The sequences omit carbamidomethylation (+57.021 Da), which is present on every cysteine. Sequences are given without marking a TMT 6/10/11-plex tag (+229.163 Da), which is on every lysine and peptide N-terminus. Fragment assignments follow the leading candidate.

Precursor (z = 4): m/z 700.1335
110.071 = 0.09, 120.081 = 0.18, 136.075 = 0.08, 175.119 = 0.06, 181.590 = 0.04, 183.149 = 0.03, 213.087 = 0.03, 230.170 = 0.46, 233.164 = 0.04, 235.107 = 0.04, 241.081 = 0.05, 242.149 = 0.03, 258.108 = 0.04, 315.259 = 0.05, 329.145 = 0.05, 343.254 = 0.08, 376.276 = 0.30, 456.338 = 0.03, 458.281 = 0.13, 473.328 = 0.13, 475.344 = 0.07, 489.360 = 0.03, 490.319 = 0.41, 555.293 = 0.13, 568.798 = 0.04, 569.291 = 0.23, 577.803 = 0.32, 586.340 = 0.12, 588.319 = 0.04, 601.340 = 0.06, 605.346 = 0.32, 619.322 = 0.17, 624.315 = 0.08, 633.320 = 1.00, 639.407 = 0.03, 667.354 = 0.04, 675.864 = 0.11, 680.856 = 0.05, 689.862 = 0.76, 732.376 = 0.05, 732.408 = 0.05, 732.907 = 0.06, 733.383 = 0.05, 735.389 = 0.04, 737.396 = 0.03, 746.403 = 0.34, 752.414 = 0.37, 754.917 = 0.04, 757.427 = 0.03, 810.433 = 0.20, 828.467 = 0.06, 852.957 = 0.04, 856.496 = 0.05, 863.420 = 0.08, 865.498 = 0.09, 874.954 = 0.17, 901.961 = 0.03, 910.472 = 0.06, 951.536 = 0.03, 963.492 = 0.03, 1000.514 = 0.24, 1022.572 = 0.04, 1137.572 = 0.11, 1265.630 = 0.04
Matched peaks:
376.276	y1 +K
490.319	y2 +N
605.346	y3 +D
752.414	y4 +F
865.498	y5 +I
343.254	b1 +I
458.281	b2 +D
586.340	b3 +Q
828.467	b5 +LE
1000.514	b7 +GD
1137.572	b8 +H
569.291	b8++
1265.630	b9 +Q
633.320	b9++
689.862	b10++ +L
746.403	b11++ +I
810.433	b12++ +Q
874.954	b13++ +E
910.472	b14++ +A
588.319	y3-NH3
735.389	y4-NH3
624.315	b9-H2O++
680.856	b10-H2O++
737.396	b11-H2O++
901.961	b14-NH3++
315.259	a1
242.149	int QL
258.108	int QE
329.145	int QEA
110.071	immonium H
120.081	immonium F
230.170	tag ion
Match: IDQLEGDHQLIQEALIFDNK [confident, 99%]
Molecular formula: C119[13C]8H203N29[15N]2O39
Monoisotopic mass: 2796.5064 Da
Mass error: -0.5 ppm
Share of listed intensity explained: 75%
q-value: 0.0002
Residues whose order the peaks leave open: L4-E5, G6-D7

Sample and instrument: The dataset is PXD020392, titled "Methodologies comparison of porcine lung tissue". The sample comes from Sus scrofa domesticus. Sample details: material: lung tissue; tmt mix: control and hydrogen sulfide inhalation lung samples; fraction: fraction 4. The sample was digested using trypsin. Tandem mass spectra were obtained on Orbitrap Fusion Lumos by means of HCD fragmentation.